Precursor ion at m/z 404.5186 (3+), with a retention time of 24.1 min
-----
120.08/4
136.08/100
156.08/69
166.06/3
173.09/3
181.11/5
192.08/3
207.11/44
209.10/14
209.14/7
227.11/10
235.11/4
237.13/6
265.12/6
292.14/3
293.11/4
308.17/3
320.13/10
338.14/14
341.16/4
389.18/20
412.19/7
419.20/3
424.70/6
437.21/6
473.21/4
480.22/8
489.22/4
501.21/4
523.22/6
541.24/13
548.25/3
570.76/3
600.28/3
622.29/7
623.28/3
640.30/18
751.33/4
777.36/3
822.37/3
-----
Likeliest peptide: AYEAHVEANAH
ID confidence: confident
Calculated mass: 1210.5367 Da; Error: -2.2 ppm; Matched intensity: 91%; Backbone bonds with an ion: 10 of 10; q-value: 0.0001; From protein: Glycine cleavage system H protein (AXG93_1356s1060, A0A176WRY6); Position in protein: 155-165; Organism: Marchantia polymorpha; Order taken from the database: none
Annotation: Y immonium (136.08), y(1) (156.08), a(2) (207.11), y(2)-H2O (209.10), int HV-CO (209.14), y(2) (227.11), b(2) (235.11), int HV (237.13), int YE-CO (265.12), int YE (293.11), int AHV (308.17), int EAH-H2O (320.13), int EAH (338.14), y(3) (341.16), y(7)²⁺ (389.18), y(4) (412.19), y(8)²⁺ (424.70), int EAHV (437.21), y(9)-H2O²⁺ (480.22), y(9)²⁺ (489.22), int YEAH (501.21), y(5)-H2O (523.22), y(5) (541.24), y(10)²⁺ (570.76), y(6)-H2O (622.29), y(6) (640.30), y(7) (777.36)

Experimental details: The sample under study is from Marchantia polymorpha. The peptides come from proteins digested with trypsin. The peptide ions were fragmented by HCD; the mass spectrometer was Orbitrap Exploris 480.